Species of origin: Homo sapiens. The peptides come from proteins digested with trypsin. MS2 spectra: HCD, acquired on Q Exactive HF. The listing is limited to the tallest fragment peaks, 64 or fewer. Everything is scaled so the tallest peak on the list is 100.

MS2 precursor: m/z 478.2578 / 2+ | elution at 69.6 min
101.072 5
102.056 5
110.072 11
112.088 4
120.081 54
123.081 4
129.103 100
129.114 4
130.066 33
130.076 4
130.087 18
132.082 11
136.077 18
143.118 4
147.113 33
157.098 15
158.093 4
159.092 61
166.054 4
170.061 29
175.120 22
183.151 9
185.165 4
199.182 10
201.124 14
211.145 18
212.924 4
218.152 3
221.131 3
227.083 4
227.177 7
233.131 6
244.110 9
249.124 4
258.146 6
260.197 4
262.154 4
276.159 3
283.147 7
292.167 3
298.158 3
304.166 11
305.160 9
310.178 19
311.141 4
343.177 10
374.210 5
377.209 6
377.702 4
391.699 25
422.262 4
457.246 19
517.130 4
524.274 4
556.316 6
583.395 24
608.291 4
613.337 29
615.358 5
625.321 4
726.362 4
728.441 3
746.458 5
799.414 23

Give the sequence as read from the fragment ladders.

Precursor: m/z 478.2578; charge: 2+; neutral mass: 954.501 Da.

y ladder (C-terminus first), start = water + proton (19.018):
y1 147.113: +128.095 = K
y2 310.178: +163.065 = Y
y3 457.246: +147.068 = F
y4 556.316: +99.070 = V
y5 613.337: +57.021 = G
y6 799.414: +186.077 = W
The gap from the last y ion to the whole peptide (MH+) is 156.09, which corresponds to a gap that could be R, or G + V

b ions: N-terminus first, starting mass one proton (1.007):
b? 157.098: +156.091 = a gap that could be R, or G + V
b? 343.177: +186.079 = W

These steps get as far as [156.091 Da]WGVFYK, leaving the gaps open.

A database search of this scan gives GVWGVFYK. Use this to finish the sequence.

Gap 156.091 -> GV (156.090)
Its calculated mass is 954.496 Da, and the precursor gives 954.501.

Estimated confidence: firm, 99%
What each peak is: 120.081 F immonium | 129.103 a2 | 130.087 y1-NH3 | 136.077 Y immonium | 147.113 y1 | 157.098 b2 | 159.092 W immonium | 244.110 int WG | 283.147 int FY-CO | 292.167 y2-H2O | 304.166 int GVF | 310.178 y2 | 311.141 int FY | 343.177 b3 | 391.699 y6-NH3(2+) | 457.246 y3 | 556.316 y4 | 613.337 y5 | 799.414 y6